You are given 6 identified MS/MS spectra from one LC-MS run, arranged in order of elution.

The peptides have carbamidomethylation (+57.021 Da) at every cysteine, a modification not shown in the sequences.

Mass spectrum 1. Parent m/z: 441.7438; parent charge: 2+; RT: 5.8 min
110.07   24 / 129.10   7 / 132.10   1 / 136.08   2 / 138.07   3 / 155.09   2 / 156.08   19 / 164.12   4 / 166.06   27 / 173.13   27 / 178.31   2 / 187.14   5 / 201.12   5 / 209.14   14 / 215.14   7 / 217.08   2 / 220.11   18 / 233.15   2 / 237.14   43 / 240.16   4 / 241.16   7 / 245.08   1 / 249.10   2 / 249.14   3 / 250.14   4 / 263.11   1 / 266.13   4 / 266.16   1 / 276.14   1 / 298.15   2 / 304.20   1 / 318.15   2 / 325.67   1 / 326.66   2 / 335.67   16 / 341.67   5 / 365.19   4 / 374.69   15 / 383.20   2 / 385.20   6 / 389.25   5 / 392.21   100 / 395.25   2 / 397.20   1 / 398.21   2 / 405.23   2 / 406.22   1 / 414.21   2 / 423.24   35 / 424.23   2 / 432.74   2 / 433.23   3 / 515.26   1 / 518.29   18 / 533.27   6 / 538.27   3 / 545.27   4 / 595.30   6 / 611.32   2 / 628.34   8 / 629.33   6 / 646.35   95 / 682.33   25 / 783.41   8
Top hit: VHQERTL
Certainty: 0.98
Close rivals: none
Precursor error: +1.3 ppm
Marked peaks: 110.07 = immonium H, 132.10 = y1, 209.14 = a2, 215.14 = y2-H2O, 233.15 = y2, 237.14 = b2, 266.13 = internal HQ, 325.67 = b5++, 365.19 = b3, 383.20 = y6-H2O++, 389.25 = y3, 392.21 = y6++, 414.21 = internal QER, 432.74 = precursor-H2O++, 433.23 = precursor-NH3++, 515.26 = internal QERT, 518.29 = y4, 628.34 = y5-H2O, 629.33 = y5-NH3, 646.35 = y5, 783.41 = y6

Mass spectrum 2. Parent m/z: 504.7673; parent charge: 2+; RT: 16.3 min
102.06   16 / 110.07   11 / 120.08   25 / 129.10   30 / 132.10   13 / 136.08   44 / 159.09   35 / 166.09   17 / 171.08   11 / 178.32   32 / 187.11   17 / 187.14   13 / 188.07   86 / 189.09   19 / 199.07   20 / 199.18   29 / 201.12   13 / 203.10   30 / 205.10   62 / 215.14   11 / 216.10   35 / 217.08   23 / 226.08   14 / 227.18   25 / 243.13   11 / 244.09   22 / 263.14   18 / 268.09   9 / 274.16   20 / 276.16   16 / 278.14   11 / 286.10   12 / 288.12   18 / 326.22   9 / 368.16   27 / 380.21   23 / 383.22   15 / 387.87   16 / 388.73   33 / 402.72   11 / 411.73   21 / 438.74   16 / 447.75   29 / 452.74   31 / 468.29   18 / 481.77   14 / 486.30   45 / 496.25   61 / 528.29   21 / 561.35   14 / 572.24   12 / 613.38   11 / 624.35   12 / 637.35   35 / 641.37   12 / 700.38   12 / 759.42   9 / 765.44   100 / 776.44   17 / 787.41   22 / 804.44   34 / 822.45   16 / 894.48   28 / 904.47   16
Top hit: NEKRIYW
Certainty: 0.95
Close rivals: none
Precursor error: +1.2 ppm; Protein: Pro-epidermal growth factor (EGF, P01133); Location: 84-90; Taxon: Homo sapiens
Marked peaks: 102.06 = immonium E, 136.08 = immonium Y, 159.09 = immonium W, 205.10 = y1, 216.10 = a2, 226.08 = b2-H2O, 244.09 = b2, 368.16 = y2, 383.22 = y5++, 402.72 = b6++, 438.74 = y6-H2O++, 447.75 = y6++, 496.25 = precursor-NH3++, 528.29 = b4, 561.35 = internal KRIY, 613.38 = a5, 624.35 = b5-NH3, 637.35 = y4, 641.37 = b5, 765.44 = y5, 776.44 = a6, 787.41 = b6-NH3, 804.44 = b6, 894.48 = y6

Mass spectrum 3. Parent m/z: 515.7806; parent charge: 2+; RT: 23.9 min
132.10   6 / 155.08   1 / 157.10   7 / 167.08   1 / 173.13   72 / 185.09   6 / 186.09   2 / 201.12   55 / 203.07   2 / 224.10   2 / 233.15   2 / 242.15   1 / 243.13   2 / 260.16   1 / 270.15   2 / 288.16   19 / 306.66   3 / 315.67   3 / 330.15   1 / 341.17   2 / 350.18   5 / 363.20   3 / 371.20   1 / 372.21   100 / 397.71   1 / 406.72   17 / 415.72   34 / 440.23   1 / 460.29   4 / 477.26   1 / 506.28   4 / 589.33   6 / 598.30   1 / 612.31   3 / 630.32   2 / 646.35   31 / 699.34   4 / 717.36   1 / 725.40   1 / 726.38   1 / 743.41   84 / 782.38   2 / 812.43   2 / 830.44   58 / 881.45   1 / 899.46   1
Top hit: SLSPGERATL
Certainty: 0.99
Close rivals: none
Precursor error: +1.1 ppm
Marked peaks: 132.10 = y1, 155.08 = internal PG, 157.10 = internal SP-CO, 167.08 = internal SP-H2O, 173.13 = a2, 185.09 = internal SP, 201.12 = b2, 233.15 = y2, 260.16 = a3, 270.15 = b3-H2O, 288.16 = b3, 363.20 = y7-H2O++, 372.21 = y7++, 406.72 = y8-H2O++, 415.72 = y8++, 440.23 = internal PGER, 460.29 = y4, 589.33 = y5, 612.31 = internal PGERAT, 646.35 = y6, 725.40 = y7-H2O, 726.38 = y7-NH3, 743.41 = y7, 812.43 = y8-H2O, 830.44 = y8, 881.45 = b9-H2O, 899.46 = b9

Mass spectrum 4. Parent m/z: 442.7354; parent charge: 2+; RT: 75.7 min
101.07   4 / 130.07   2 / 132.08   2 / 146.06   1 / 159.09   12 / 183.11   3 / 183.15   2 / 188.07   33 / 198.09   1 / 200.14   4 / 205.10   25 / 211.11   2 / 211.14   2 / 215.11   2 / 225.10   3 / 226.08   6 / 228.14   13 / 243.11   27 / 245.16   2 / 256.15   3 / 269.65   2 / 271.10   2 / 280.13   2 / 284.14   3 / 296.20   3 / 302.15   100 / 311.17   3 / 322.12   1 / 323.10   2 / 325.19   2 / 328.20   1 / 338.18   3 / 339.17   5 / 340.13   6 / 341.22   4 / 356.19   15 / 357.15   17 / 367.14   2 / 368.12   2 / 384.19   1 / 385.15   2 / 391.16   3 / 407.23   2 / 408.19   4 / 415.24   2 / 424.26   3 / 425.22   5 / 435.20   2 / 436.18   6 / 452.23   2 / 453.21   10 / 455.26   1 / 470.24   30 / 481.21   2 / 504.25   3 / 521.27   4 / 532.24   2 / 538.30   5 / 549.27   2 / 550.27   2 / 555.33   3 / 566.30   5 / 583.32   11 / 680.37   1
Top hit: INQNLPW
Certainty: 0.85
Close rivals: none
Precursor error: +1.2 ppm; Protein: Alpha-2-HS-glycoprotein (AHSG, P02765); Location: 48-54; Taxon: Homo sapiens
Marked peaks: 101.07 = immonium Q, 159.09 = immonium W, 183.15 = internal LP-CO, 200.14 = a2, 205.10 = y1, 211.11 = b2-NH3, 211.14 = internal LP, 215.11 = internal NQ-CO, 228.14 = b2, 243.11 = internal NQ, 284.14 = y2-H2O, 302.15 = y2, 325.19 = internal NLP, 328.20 = a3, 338.18 = b3-H2O, 339.17 = b3-NH3, 356.19 = b3, 357.15 = internal NQN, 415.24 = y3, 452.23 = b4-H2O, 453.21 = b4-NH3, 470.24 = b4, 555.33 = a5, 566.30 = b5-NH3, 583.32 = b5, 680.37 = b6

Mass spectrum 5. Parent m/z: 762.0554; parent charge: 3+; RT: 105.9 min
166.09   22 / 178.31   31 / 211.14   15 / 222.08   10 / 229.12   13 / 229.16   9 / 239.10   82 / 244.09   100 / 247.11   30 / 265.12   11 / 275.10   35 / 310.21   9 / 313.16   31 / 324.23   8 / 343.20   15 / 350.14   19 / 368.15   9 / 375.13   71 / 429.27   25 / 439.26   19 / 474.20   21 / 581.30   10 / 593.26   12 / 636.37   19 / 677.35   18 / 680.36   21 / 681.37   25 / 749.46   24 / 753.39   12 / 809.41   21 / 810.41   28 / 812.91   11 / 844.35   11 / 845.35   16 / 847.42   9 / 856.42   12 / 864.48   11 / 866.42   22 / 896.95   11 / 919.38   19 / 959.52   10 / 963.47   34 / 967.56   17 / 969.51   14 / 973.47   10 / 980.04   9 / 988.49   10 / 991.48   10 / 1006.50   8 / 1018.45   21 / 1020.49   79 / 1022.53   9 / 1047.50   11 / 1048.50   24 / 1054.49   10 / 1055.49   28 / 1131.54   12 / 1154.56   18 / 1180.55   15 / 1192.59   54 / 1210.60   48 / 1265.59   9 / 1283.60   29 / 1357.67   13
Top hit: KTTM(+15.99)DPNDVILATHASVDNLL
Certainty: 0.90
Close rivals: none
Precursor error: +1.2 ppm; Protein: Beta-1,4-glucuronyltransferase 1 (B4GAT1, O43505); Location: 87-107; Taxon: Homo sapiens
Marked peaks: 593.26 = b5, 812.91 = b15++, 847.42 = b16-H2O++, 856.42 = b16++, 896.95 = b17-H2O++, 919.38 = b8, 963.47 = b18++, 969.51 = y9, 1018.45 = b9, 1020.49 = b19++, 1022.53 = y10-H2O, 1131.54 = b10

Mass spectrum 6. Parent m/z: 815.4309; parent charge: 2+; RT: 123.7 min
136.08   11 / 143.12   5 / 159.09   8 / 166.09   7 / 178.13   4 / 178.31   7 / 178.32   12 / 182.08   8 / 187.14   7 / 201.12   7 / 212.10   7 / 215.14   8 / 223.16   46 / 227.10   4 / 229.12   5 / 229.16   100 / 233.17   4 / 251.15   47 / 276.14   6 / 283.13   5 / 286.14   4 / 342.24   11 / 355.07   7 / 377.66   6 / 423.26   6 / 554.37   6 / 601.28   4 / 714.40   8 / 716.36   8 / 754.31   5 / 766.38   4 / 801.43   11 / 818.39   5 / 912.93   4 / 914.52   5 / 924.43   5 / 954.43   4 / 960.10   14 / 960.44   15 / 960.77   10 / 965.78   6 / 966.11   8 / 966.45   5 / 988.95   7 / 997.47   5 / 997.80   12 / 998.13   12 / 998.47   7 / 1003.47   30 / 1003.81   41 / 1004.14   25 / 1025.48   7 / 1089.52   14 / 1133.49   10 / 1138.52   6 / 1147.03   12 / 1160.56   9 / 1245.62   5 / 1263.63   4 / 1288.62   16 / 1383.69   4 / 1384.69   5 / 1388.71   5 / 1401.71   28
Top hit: GLDSDLSCKIAQLPL
Certainty: 0.90
Close rivals: none
Precursor error: +1.8 ppm; Protein: Pigment epithelium-derived factor (SERPINF1, P36955); Location: 254-268; Taxon: Homo sapiens
Marked peaks: 143.12 = a2, 229.16 = y2, 286.14 = b3, 342.24 = y3, 601.28 = b6, 1089.52 = b10, 1160.56 = b11, 1288.62 = b12, 1383.69 = b13-H2O, 1384.69 = b13-NH3, 1401.71 = b13

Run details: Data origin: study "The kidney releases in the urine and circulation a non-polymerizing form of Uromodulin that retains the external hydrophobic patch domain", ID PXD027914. Biological source: Homo sapiens. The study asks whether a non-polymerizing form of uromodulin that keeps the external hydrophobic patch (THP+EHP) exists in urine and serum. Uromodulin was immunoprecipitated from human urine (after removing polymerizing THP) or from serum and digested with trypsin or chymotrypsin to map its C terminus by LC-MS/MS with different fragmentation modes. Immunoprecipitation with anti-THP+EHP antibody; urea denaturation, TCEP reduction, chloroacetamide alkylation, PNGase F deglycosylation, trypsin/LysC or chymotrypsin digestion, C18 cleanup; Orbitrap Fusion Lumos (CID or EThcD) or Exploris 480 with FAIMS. Proteolytic enzyme: chymotrypsin. Fragmented by HCD.